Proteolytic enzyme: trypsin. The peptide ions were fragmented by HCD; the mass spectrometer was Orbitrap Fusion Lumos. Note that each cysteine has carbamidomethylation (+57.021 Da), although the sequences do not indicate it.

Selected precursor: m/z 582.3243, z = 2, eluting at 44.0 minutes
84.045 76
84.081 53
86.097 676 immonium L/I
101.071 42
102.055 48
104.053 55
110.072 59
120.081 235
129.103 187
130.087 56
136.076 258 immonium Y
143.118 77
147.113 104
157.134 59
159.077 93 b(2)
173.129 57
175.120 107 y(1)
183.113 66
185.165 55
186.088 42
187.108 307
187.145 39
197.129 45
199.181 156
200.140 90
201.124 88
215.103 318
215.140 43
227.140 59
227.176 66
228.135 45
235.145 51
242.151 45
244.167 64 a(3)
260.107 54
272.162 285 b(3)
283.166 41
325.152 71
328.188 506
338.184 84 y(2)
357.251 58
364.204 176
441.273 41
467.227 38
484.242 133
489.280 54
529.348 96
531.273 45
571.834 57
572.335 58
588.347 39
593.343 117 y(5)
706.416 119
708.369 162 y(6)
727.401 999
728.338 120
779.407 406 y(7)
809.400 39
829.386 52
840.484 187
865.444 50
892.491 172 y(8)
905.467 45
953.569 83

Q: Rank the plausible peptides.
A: TGLIADAALYR - 99%

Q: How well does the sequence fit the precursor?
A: Against the calculated m/z of 582.3246, the error is -0.5 ppm.